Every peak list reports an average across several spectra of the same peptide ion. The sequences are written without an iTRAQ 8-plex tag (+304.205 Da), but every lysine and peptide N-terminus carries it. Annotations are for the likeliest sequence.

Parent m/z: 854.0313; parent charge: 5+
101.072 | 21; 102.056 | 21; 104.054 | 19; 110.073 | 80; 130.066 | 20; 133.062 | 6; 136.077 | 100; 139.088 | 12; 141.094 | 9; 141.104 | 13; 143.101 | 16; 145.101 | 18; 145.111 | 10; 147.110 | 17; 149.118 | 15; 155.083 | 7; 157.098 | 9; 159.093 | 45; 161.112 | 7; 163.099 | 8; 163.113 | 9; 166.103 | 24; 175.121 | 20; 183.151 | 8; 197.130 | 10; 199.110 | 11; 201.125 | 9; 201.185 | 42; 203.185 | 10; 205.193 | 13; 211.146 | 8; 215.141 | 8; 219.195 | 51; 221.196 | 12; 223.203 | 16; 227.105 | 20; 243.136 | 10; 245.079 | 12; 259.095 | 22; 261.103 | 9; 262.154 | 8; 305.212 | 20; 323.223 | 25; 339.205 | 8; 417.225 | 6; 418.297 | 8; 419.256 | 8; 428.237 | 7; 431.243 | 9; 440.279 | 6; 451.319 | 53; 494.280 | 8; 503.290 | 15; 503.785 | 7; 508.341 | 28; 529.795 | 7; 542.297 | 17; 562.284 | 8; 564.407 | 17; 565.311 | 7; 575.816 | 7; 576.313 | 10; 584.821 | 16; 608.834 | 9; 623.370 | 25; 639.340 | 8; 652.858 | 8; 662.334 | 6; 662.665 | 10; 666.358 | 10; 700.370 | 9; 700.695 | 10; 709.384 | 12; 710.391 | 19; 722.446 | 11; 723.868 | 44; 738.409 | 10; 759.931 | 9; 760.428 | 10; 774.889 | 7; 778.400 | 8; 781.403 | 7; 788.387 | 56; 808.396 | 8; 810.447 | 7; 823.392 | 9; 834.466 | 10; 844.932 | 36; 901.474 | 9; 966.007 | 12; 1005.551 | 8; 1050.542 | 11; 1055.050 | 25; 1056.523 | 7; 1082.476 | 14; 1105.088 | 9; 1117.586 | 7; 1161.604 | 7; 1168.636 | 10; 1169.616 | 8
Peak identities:
* 102.06 = immonium E
* 104.05 = immonium M
* 110.07 = immonium H
* 136.08 = immonium Y
* 159.09 = immonium W
* 201.13 = int. IS
* 215.14 = int. EL-CO
* 243.14 = int. EL
* 245.08 = int. DE
* 305.21 = intact tag
* 451.32 = y1
* 494.28 = b7-H2O²⁺
* 503.29 = b7²⁺
* 503.79 = b7²⁺ 13C
* 508.34 = y2
* 575.82 = b8-H2O²⁺
* 576.31 = b8-NH3²⁺
* 584.82 = b8²⁺
* 623.37 = y3
* 652.86 = y10²⁺
* 666.36 = b9²⁺
* 700.37 = y11-H2O²⁺
* 709.38 = y11²⁺
* 722.45 = y4
* 723.87 = b10²⁺
* 788.39 = b11²⁺
* 834.47 = y13²⁺
* 844.93 = b12²⁺
* 901.47 = b13²⁺
* 966.01 = b14²⁺
* 1005.55 = b7
* 1168.64 = b8
Sequences that fit:
#1 RAEGISSYYDELIEMTSYWHLLGEGTHTVN[Deamidated]GK (90%)
Monoisotopic mass: 4265.1200 Da
Intensity explained: 46%
Backbone bonds with an ion: 15 of 31
Source protein: Ribonucleoside-diphosphate reductase 1 subunit beta (nrdB, P69924)
Protein positions: 150-181
Species: Escherichia coli

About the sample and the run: The sample material stems from Escherichia coli. Method used for fragmentation: HCD.